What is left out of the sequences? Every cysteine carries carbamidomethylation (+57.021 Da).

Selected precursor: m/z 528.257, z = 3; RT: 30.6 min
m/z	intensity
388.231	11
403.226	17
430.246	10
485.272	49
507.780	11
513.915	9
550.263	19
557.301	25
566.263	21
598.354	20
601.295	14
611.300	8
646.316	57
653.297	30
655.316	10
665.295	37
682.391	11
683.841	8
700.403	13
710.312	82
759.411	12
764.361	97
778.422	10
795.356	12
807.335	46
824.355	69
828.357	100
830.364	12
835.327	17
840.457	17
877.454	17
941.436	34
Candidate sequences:
1. TDKPFGINGSM[Dioxidation]DLR 90%
Chemical formula: C66H107N19O24S | Monoisotopic mass: 1581.7457 Da | Backbone bonds with an ion: 7 of 13 | Observed mass: 1581.749 Da | Order not shown by the fragments: T1-D2, K3-G6, D12-R14
Ions assigned: 710.312 y6 | 824.355 y7 | 646.316 b6 | 807.335 y7-NH3 | 653.297 y5 | 566.263 y4 | 403.226 y3 | 759.411 b7 | 430.246 KPFG internal | 683.841 y12 2+

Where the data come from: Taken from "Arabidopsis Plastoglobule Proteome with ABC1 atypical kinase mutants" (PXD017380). Sample from Arabidopsis thaliana. Recorded for this sample: strain: Col-0; time: 2.5 weeks growth; medium: soil, 16 hour photoperiod. Enzyme: trypsin. Tandem mass spectra were obtained on Q Exactive.